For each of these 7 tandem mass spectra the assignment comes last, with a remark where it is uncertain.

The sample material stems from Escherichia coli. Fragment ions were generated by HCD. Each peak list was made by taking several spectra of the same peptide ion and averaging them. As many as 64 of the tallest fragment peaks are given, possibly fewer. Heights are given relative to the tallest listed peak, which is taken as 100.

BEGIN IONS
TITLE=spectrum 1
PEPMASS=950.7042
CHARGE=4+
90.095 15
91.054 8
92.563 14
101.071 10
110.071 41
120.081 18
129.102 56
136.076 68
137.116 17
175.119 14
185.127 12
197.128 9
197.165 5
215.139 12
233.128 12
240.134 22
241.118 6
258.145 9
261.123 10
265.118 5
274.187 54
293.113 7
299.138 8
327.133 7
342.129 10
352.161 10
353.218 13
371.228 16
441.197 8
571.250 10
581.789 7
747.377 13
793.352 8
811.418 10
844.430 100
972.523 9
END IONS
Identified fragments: 175.119: y1 +R, 274.187: y2 +V, 747.377: y6, 844.430: y7 +P, 972.523: y8 +K, 258.145: b2 +KE, 371.228: b3 +I, 811.418: b7, 581.789: b10++ +HVD, 240.134: b2-H2O, 241.118: b2-NH3, 353.218: b3-H2O, 233.128: PY-CO internal, 261.123: PY internal, 265.118: TY internal, 293.113: YE internal, 299.138: YY-CO internal, 327.133: YY internal, 342.129: PDE internal, 352.161: HVD internal, 441.197: PDEV internal, 571.250: PPFND internal, 101.071: immonium Q, 110.071: immonium H, 120.081: immonium F, 136.076: immonium Y
Top hit: KEIPDEVHVDPYLCTYYYEINN[+0.9840]QKPPFNDVR
Confidence in the match: 45%
Lower-ranked matches: KEIPDEVHVDPYLCTYYYEIN[+0.9840]NQKPPFNDVR [40%]
Too few site-determining ions to place the modification firmly.
Source protein: Periplasmic oligopeptide-binding protein OppA (oppA, P23843)

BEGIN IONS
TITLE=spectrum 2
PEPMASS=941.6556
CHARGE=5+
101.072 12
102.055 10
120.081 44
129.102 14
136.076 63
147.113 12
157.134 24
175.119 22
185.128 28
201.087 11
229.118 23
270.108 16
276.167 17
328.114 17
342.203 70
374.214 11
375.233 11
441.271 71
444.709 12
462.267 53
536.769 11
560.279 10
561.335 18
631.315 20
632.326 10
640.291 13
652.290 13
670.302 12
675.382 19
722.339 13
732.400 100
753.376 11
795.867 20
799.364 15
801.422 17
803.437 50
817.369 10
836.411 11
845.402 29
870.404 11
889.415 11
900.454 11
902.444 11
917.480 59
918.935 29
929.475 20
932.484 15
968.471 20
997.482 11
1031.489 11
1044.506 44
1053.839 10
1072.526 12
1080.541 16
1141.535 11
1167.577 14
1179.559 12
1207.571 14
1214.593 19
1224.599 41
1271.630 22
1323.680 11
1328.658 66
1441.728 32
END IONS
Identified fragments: 175.119: y1 +R, 276.167: y2 +T, 375.233: y3 +V, 462.267: y4 +S, 561.335: y5 +V, 675.382: y6 +N, 732.400: y7 +G, 803.437: y8 +A, 917.480: y9 +N, 1080.541: y10 +Y, 1167.577: y11 +S, 1224.599: y12 +G, 185.128: b2 +IA, 640.291: b7, 753.376: b8 +L, 1072.526: b11 +TFA, 900.454: y9-NH3, 1207.571: y12-NH3, 836.411: b9-H2O, 157.134: a2, 201.087: AE internal, 328.114: PDD internal, 102.055: immonium E, 120.081: immonium F, 136.076: immonium Y
Top hit: IAPDDGALTFAAESALPGSPTHISTDHQ[+0.9840]GQ[+0.9840]FVFVGSYNAGNVSVTR
Confidence in the match: 90%
Calculated mass: 4703.2416 Da
Source protein: 6-phosphogluconolactonase (pgl, P52697)
Order not shown by the fragments: I1-A2, P3-A7, T9-A11, A12-V34

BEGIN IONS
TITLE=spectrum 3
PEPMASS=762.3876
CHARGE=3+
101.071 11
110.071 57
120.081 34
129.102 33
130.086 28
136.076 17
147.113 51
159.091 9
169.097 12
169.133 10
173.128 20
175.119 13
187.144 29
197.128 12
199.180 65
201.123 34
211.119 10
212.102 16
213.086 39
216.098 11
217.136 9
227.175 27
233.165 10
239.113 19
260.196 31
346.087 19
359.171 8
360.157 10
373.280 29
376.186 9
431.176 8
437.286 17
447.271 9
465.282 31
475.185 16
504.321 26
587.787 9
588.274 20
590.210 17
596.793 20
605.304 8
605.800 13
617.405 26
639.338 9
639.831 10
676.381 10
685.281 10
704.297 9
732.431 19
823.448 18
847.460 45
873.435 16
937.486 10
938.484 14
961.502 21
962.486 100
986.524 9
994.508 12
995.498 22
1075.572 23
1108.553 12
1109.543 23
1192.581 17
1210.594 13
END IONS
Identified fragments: 147.113: y1 +K, 260.196: y2 +I, 373.280: y3 +L, 187.144: y3++, 504.321: y4 +M, 617.405: y5 +I, 732.431: y6 +D, 847.460: y7 +N[+0.9840], 962.486: y8 +D, 1075.572: y9 +L, 227.175: b2 +II, 465.282: b4 +TH, 676.381: b6 +PN, 823.448: b7 +F, 938.484: b8 +N[+0.9840], 995.498: b9 +G, 1109.543: b10 +N, 1210.594: b11 +T, 605.800: b11++, 129.102: y1-H2O, 130.086: y1-NH3, 447.271: b4-H2O, 1192.581: b11-H2O, 596.793: b11-H2O++, 199.180: a2, 437.286: a4, 211.119: TH-CO internal, 212.102: PN internal, 216.098: NT internal, 239.113: TH internal, 346.087: DN[+0.9840]D internal, 359.171: PNF internal, 360.157: DIM internal, 475.185: N[+0.9840]DIM internal, 110.071: immonium H, 120.081: immonium F
Top hit: IITHPNFN[+0.9840]GNTLDN[+0.9840]DIMLIK
Confidence in the match: 80%
Lower-ranked matches: IITHPNFNGN[+0.9840]TLDN[+0.9840]DIMLIK [15%]
Too few site-determining ions to place the modification firmly.

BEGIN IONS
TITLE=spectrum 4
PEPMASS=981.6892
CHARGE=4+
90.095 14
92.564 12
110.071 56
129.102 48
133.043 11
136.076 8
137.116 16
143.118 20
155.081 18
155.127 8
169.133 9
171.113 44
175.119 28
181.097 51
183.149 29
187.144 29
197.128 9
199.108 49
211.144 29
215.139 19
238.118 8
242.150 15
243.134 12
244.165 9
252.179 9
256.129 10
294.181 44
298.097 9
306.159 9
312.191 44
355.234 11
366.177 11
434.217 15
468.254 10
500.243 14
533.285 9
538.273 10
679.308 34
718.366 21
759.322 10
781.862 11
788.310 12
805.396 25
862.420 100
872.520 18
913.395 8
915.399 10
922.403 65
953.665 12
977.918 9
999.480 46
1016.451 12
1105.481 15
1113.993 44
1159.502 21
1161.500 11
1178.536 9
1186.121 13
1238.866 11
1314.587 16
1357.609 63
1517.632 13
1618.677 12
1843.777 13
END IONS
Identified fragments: 175.119: y1 +R, 306.159: y2 +M, 434.217: y3 +Q, 533.285: y4 +V, 718.366: y6 +GQ, 805.396: y7 +S, 862.420: y8 +G, 999.480: y9 +H, 500.243: y9++, 1159.502: y10 +C[+57.0215], 1357.609: y12 +PT, 679.308: y12++, 1517.632: y13 +C[+57.0215], 759.322: y13++, 1618.677: y14 +T, 922.403: y16++ +PQ, 1113.993: y20++, 211.144: b2 +IP, 312.191: b3 +T, 913.395: y16-H2O++, 977.918: y17-NH3++, 1105.481: y20-NH3++, 294.181: b3-H2O, 183.149: a2, 155.081: PG internal, 171.113: PT-CO internal, 181.097: PT-H2O internal, 187.144: TL-CO internal, 197.128: TL-H2O internal, 199.108: PT internal, 215.139: TL internal, 238.118: PGT-H2O internal, 243.134: LE internal, 256.129: PGT internal, 298.097: C[+57.0215]H internal, 110.071: immonium H, 133.043: immonium C(cam)
Top hit: IPTLEECDVC[+57.0215]HGSGAKPGTQPQTC[+57.0215]PTC[+57.0215]HGSGQVQMR
Confidence in the match: 90%
Calculated mass: 3922.7277 Da
Source protein: Chaperone protein DnaJ (dnaJ, P08622)
Order not shown by the fragments: I1-P2, L4-K16, P17-Q20, P21-Q22, P25-T26, G31-Q32

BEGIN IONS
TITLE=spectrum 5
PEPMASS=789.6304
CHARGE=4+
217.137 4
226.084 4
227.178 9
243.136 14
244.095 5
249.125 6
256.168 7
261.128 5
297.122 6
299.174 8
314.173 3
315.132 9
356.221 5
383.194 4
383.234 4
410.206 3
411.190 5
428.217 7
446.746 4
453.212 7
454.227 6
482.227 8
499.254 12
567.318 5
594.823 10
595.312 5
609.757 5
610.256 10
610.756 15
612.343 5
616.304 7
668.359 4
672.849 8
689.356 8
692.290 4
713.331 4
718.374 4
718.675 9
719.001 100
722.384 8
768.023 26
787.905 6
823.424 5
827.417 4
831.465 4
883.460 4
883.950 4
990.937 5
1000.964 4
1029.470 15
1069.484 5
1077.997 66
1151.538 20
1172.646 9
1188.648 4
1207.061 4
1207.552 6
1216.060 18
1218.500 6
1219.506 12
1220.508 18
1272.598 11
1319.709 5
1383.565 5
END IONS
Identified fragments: 256.168: b3 +IAA, 616.304: b12++, 672.849: b13++ +I
Top hit: IAATMDN[+0.9840]AQKGEIMPN[+0.9840]IPQMSAFWYAVR
Confidence in the match: 45%
Lower-ranked matches: RNMWVYSVDNGPMAQSLMDTGQVTWLR [10%]; none of these [45%]

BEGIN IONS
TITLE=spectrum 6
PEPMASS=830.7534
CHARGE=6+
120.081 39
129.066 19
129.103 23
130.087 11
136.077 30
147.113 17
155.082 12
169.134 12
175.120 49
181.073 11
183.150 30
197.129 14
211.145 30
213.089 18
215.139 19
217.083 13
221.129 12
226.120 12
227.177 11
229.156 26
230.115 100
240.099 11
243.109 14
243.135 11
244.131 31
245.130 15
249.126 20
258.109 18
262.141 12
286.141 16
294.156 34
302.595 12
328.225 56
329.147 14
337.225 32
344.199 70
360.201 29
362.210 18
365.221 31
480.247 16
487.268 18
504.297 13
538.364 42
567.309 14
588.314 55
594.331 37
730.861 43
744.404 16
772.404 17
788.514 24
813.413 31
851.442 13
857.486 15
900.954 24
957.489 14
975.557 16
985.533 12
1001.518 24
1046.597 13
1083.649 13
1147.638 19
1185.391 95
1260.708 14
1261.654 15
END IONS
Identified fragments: 175.120: y1 +R, 744.404: y6, 857.486: y7 +L, 262.141: b5++, 851.442: b8 +SQL, 588.314: b11-H2O++, 136.077: immonium Y
Top hit: ISNAHSQLLTQLQQQLSDNQSDIDSLRGQIQENQYQLNQVVER
Confidence in the match: 60%
Lower-ranked matches: none of these [40%]

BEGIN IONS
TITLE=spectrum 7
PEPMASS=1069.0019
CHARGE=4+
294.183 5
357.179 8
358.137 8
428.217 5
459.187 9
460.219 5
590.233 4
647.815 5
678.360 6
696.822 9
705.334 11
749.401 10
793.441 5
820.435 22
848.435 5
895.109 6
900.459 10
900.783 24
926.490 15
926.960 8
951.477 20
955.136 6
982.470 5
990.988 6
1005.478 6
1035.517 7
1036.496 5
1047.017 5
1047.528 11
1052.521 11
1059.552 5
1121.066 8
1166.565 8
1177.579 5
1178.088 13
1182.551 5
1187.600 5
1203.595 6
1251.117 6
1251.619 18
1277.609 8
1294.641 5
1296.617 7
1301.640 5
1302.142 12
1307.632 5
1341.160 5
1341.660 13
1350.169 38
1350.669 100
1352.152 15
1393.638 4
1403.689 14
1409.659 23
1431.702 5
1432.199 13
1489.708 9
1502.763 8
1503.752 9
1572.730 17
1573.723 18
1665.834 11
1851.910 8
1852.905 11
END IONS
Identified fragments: 294.183: y2 +FK, 793.441: y6, 1059.552: y8 +HE, 1187.600: y9 +Q, 1403.689: y11 +SE, 1502.763: y12 +V, 1665.834: y13 +Y, 1851.910: y14 +W, 1047.017: y16++ +LQ, 1178.088: y18++ +N[+0.9840]F, 1251.619: y19++ +F, 1302.142: y20++ +T, 1350.669: y21++ +P, 900.783: y21+++, 1432.199: y22++ +Y, 955.136: y22+++, 1489.708: y23++ +D, 357.179: b3 +INE, 678.360: b6 +LAH, 749.401: b7 +A, 820.435: b8 +A, 951.477: b9 +M, 1052.521: b10 +T, 1573.723: b14, 1341.660: y21-H2O++, 1035.517: b10-NH3, 1277.609: b12-H2O, 1393.638: b13-NH3, 696.822: b13-H2O++, 428.217: NELA internal, 1047.528: y16++ iso1, 1503.752: y12 iso1, 1852.905: y14 iso1
Top hit: INELAHAAMTN[+0.9840]QDYPTFN[+0.9840]FLQWYVSEQHEEEKLFK
Confidence in the match: 95%
Calculated mass: 4271.9786 Da
Source protein: Bacterial non-heme ferritin (ftnA, P0A998)
Order not shown by the fragments: I1-E3, L4-H6, N11-Q12, N18-F19, L20-Q21, S25-E26, H28-E29, E30-L33, F34-K35